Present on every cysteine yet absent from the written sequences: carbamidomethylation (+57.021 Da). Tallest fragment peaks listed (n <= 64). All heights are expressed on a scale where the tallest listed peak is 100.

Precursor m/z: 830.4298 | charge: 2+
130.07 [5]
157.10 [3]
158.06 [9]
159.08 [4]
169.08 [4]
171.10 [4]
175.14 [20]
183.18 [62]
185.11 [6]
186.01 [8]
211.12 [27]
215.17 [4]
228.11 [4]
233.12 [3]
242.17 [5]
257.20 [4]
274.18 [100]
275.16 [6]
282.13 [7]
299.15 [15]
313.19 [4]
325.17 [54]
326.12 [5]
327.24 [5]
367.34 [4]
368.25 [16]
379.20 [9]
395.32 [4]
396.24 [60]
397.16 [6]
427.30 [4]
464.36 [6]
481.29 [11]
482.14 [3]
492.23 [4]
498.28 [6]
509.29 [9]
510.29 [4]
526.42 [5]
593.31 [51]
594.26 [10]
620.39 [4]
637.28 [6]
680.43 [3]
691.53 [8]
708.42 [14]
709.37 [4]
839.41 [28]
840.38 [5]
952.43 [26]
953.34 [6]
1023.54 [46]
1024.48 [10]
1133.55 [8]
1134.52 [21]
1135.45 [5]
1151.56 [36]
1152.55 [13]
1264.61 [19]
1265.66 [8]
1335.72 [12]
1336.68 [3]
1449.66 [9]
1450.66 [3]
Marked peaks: 175.14: y1, 274.18: y2, 593.31: y5, 839.41: y7, 952.43: y8, 1023.54: y9, 1151.56: y10, 1264.61: y11, 1335.72: y12, 1449.66: y13, 211.12: b2, 325.17: b3, 396.24: b4, 509.29: b5, 637.28: b6, 157.10: y1-H2O, 158.06: y1-NH3, 257.20: y2-NH3, 1133.55: y10-H2O, 1134.52: y10-NH3, 379.20: b4-NH3, 492.23: b5-NH3, 620.39: b6-NH3, 691.53: b7-NH3, 183.18: a2, 368.25: a4, 481.29: a5, 680.43: a7, 708.42: b7 or y6, 397.16: b4 isotope, 510.29: b5 isotope, 594.26: y5 isotope, 840.38: y7 isotope, 953.34: y8 isotope, 1024.48: y9 isotope, 1135.45: y10-NH3 isotope, 1152.55: y10 isotope, 1265.66: y11 isotope, 1336.68: y12 isotope, 1450.66: y13 isotope
Putative peptide: PINALQALMDGFDVR
P(correct): 99%
Elemental formula: C73H118N20O22S
Calculated monoisotopic mass: 1658.8450 Da
Precursor error: +0.0 ppm
Share of listed intensity explained: 86%
Order taken from the database: P1-I2, M9-D10, G11-D13

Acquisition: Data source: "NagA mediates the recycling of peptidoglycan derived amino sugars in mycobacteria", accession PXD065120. The sample derives from Mycolicibacterium smegmatis. Sample conditions: material: whole cells; medium: Middlebrook 7H9; time: mid-exponential phase (OD600 0.8); genotype: nagA deletion mutant. Proteins were digested with trypsin. The experiment used Orbitrap Fusion as its mass spectrometer. Expect fragment mass errors of up to 0.5 m/z.